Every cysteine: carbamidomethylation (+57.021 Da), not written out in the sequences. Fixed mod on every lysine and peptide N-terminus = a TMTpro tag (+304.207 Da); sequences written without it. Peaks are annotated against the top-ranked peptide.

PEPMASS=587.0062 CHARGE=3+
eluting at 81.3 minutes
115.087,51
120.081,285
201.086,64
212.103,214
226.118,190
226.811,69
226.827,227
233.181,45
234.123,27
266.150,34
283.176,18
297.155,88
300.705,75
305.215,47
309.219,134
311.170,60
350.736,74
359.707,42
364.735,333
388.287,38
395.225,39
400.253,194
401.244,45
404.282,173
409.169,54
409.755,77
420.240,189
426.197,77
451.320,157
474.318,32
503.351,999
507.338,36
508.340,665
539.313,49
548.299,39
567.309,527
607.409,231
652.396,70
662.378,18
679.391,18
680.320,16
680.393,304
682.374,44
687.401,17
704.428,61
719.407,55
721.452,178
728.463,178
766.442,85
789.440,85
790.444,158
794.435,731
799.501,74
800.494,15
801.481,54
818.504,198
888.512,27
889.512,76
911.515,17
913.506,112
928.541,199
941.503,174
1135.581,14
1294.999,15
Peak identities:
451.320,y1 +K
508.340,y2 +G
607.409,y3 +V
721.452,y4 +N
818.504,y5 +P
409.755,y5 2+
420.240,b1 +D
567.309,b2 +F
680.393,b3 +I
794.435,b4 +N
941.503,b5 +F
704.428,y4-NH3
801.481,y5-NH3
401.244,y5-NH3 2+
662.378,b3-H2O
1135.581,b7-NH3
539.313,a2
652.396,a3
766.442,a4
913.506,a5
212.103,int(PN)
311.170,int(PNV)
120.081,imm. F
305.215,cleaved tag
Possible peptides:
1. DFINFPNVGK (99%)
Modifications: only the fixed ones | Molecular formula: C70[13C]14H129N15[15N]4O21 | Mass error: +0.4 ppm | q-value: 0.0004 | Observed mass: 1757.997 Da

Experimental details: The digest was prepared with trypsin. MS instrument: Orbitrap Fusion Lumos.